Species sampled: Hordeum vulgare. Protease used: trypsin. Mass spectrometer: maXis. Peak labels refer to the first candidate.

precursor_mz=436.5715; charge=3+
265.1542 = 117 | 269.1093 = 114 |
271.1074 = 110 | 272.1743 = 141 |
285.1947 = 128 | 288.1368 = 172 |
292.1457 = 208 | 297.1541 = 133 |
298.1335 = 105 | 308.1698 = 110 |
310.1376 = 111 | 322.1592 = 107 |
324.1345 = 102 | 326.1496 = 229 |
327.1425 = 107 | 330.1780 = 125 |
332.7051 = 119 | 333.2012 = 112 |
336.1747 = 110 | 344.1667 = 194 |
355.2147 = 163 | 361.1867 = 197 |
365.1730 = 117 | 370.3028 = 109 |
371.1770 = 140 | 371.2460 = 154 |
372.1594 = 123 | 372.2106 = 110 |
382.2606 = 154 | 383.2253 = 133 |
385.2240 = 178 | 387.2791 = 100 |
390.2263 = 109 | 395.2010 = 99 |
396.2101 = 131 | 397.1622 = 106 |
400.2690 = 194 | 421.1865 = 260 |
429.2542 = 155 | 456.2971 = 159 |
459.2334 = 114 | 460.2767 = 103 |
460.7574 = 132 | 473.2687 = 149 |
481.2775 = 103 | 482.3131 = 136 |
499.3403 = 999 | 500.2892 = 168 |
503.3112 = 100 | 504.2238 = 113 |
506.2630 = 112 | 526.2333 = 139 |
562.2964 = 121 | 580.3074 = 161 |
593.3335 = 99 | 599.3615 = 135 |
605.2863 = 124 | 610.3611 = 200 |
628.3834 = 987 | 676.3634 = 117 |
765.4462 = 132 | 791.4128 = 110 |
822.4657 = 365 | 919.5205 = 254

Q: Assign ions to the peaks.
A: 400.2690 y3+ | 499.3403 y4+ | 628.3834 y5+ | 765.4462 y6+ | 383.2253 y6++ | 822.4657 y7+ | 919.5205 y8+ | 288.1368 b2+ | 382.2606 y3-H2O+ | 482.3131 y4-NH3+ | 371.1770 b3-H2O+ | 361.1867 a3+ | 292.1457 int(PGH) | 324.1345 int(GHE) | 385.2240 int(EVR) | 421.1865 int(PGHE) | 676.3634 int(PGHEVR)

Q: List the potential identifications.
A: WTTPGHEVRPK, 99%

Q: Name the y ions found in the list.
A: y3, y4, y5, y6, y7 and y8.

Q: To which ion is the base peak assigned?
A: The signal at m/z 499.3403 is annotated y4+: the last 4 residues (VRPK), charge 1+.